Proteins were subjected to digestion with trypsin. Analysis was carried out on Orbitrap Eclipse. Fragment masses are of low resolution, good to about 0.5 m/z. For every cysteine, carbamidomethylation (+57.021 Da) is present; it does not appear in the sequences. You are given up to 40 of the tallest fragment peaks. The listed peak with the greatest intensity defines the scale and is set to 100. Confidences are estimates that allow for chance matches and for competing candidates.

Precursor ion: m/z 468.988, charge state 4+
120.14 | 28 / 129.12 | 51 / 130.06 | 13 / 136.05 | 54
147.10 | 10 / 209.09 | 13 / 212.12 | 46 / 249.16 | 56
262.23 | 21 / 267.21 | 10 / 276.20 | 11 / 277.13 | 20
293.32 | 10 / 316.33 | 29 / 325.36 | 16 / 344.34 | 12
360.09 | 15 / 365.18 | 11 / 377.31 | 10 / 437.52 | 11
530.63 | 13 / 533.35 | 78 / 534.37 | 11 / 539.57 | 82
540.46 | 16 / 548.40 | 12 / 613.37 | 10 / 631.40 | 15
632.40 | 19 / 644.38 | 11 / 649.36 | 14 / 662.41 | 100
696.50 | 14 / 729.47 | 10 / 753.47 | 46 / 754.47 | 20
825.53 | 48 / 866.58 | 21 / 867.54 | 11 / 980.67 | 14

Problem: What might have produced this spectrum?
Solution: FKGTNTM[Oxidation]PNIGYGSNKK
Match probability: 99%
Alternatives: -

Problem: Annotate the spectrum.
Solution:
* 147.10 = y1
* 533.35 = y5
* 267.21 = y5 2+
* 696.50 = y6
* 753.47 = y7
* 377.31 = y7 2+
* 866.58 = y8
* 980.67 = y9
* 539.57 = y10 2+
* 360.09 = y10 3+
* 276.20 = b2
* 548.40 = b5
* 649.36 = b6
* 325.36 = b6 2+
* 129.12 = y1-H2O
* 631.40 = b6-H2O
* 632.40 = b6-NH3
* 316.33 = b3-NH3 or b6-H2O 2+
* 120.14 = Imm-F
* 136.05 = Imm-Y
* 534.37 = y5 13C
* 754.47 = y7 13C
* 867.54 = y8 13C